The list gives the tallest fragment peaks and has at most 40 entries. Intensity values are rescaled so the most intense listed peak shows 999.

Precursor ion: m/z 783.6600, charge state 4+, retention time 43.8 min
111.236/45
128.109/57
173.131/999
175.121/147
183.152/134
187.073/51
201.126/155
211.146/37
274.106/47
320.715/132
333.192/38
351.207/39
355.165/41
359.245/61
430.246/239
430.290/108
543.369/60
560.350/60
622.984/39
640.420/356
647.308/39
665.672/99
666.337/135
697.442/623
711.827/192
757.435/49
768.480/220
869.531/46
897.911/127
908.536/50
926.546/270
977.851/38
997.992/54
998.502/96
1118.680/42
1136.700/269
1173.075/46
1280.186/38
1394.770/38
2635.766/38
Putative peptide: AQ(deam)EQRLGIRISMSHEEEPLGTAGPLALAR
Probability: 35%
Other contenders: AQEQRLGIRISMSHEEEPLGTAGPLALAR isolated at M+1, probability 30%; AQEQ(deam)RLGIRISMSHEEEPLGTAGPLALAR, probability 25%
Protein: Mannose-1-phosphate guanylyltransferase catalytic subunit beta (GMPPB, Q9Y5P6)
Species: Homo sapiens
Peaks accounted for (best match):
internal IS-28 173.131
y1 175.121
internal PL-28 183.152
internal IS 201.126
internal PL 211.146
y6^2+ 320.715
y3 359.245
y4 430.290
y5 543.369
b16^3+ 622.984
y6 640.420
y7 697.442
y8 768.480
y9 869.531
y10-18 908.536
y10 926.546
y27^3+ 977.851
b17^2+ 998.502
y12-18 1118.680
y12 1136.700
y14 1394.770

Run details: The sample was prepared from Homo sapiens. The proteins had been digested by trypsin. Which fragmentation method? HCD.